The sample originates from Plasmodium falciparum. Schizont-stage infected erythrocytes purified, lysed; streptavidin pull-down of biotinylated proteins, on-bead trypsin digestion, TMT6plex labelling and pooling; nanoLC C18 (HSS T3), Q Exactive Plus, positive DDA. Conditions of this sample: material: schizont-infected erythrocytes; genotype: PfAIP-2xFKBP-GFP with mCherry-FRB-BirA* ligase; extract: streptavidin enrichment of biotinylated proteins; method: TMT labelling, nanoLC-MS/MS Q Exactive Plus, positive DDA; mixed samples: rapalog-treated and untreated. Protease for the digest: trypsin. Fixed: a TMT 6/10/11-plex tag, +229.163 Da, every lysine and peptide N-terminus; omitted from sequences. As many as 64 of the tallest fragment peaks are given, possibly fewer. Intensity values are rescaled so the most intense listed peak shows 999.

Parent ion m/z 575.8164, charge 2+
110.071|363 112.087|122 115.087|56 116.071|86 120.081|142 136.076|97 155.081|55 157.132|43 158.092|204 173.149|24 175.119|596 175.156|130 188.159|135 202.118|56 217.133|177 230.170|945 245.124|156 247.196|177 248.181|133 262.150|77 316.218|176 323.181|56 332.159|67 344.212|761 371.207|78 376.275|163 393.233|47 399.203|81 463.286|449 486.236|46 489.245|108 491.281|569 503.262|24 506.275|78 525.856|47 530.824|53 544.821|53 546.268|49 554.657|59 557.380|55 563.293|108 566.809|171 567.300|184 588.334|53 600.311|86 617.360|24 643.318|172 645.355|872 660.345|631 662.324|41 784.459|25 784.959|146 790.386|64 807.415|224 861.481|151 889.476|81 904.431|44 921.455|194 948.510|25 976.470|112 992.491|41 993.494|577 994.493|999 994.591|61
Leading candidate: NFPGPFSR
Assignment confidence: 0.99
Mods: only the fixed ones
Chemical formula: C51[13C]4H80N13[15N]O13
Theoretical neutral mass: 1149.6134 Da
Share of listed intensity explained: 62%
Backbone bonds with an ion: 6 of 7
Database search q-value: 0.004
Observed mass: 1149.618 Da
Assigned peaks: whole tag = 230.170; b_4 = 645.355; b_1 = 344.212; y_6 = 660.345; y_1 = 175.119; b_2 = 491.281; a_2 = 463.286; y_7 = 807.415; y_1-NH3 = 158.092; prec-NH3(2+) = 567.300; a_1 = 316.218; y_6-NH3 = 643.318; prec-H2O(2+) = 566.809; y_2-NH3 = 245.124; a_6 = 861.481; imm. F = 120.081; imm. R-NH3 = 112.087; y_5 = 563.293; y_4-NH3 = 489.245; b_6 = 889.476; internal-FPGP = 399.203; y_4 = 506.275; y_2 = 262.150; internal-PFS = 332.159; y_7-NH3 = 790.386; internal-PG = 155.081; b_3 = 588.334; y_5-NH3 = 546.268; internal-PGPFS = 486.236; a_4 = 617.360